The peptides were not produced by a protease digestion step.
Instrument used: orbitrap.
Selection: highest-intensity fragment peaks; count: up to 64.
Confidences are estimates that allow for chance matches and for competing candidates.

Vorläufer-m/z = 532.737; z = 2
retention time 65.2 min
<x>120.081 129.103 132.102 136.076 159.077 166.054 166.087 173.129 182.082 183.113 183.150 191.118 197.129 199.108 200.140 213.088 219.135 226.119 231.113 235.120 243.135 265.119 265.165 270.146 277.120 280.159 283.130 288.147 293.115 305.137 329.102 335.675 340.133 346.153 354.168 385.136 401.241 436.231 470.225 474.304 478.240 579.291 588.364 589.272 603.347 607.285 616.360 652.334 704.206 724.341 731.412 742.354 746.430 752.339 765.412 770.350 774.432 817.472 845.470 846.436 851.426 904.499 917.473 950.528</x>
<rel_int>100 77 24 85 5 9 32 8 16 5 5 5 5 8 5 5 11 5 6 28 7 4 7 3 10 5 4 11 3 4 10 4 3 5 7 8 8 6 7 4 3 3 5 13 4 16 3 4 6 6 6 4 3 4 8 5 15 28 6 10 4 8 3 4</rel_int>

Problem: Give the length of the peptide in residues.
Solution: It has 9 residues.

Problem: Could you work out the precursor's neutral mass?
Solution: Computed: 1063.459 Da. Method: (m/z − 1.00728) × 2.

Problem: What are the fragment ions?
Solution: 166.087 = y1 +F; 235.120 = b2 +HP; 478.240 = b5 +ATA; 607.285 = b6 +E; 770.350 = b7 +Y; 277.120 = y2-H2O; 288.147 = b3-H2O; 589.272 = b6-H2O; 752.339 = b7-H2O; 579.291 = a6; 742.354 = a7; 265.119 = internal-EY-CO; 270.146 = internal-PAT; 293.115 = internal-EY; 470.225 = internal-PATAE; 120.081 = imm(F); 136.076 = imm(Y)

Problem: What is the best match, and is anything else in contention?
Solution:
1. HPATAEYEF | 0.99

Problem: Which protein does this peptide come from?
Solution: Heat shock protein beta-2 (HSPB2, Q16082), residues 10 to 18.

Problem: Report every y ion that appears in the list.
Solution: y1.